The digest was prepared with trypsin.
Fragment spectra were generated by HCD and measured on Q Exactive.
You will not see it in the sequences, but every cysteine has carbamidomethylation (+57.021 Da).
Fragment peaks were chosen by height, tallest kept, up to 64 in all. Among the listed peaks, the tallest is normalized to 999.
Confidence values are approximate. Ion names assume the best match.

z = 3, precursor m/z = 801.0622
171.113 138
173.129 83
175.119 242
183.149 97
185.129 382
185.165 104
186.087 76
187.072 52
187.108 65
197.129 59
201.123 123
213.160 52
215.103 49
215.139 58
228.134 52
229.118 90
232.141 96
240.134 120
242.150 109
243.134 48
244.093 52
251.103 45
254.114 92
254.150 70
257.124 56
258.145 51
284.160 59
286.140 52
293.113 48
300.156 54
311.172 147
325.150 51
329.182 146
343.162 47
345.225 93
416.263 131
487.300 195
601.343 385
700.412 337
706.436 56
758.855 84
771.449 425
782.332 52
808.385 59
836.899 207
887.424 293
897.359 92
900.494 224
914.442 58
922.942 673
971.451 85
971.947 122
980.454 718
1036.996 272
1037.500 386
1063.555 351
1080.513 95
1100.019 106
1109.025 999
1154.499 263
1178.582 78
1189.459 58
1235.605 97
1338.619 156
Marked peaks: 171.113 (int(IG)), 173.129 (int(SI-CO)), 175.119 (y1), 185.129 (b2), 186.087 (int(NA)), 187.072 (int(DA)), 201.123 (int(SI)), 229.118 (int(ID)), 232.141 (y2), 240.134 (int(IGS-H2O)), 242.150 (b3), 257.124 (int(NAA)), 258.145 (int(IGS)), 293.113 (int(YE)), 300.156 (int(IDA)), 311.172 (b4-H2O), 329.182 (b4), 345.225 (y3), 416.263 (y4), 487.300 (y5), 601.343 (y6), 700.412 (y7), 771.449 (y8), 887.424 (y18(2+)), 900.494 (y9), 922.942 (y19(2+)), 971.451 (y20-H2O(2+)), 971.947 (y20-NH3(2+)), 980.454 (y20(2+)), 1036.996 (y21(2+)), 1037.500 (y21(2+) M+1), 1063.555 (y10), 1080.513 (y22(2+)), 1100.019 (y23-H2O(2+)), 1109.025 (y23(2+)), 1338.619 (b15)
First choice: AIGSIDASGVTSAADYEAVNAAIGR plus a sodium ion in place of a proton (+21.982 Da), site not determined [fairly confident]
Precursor neutral mass: 2400.165 Da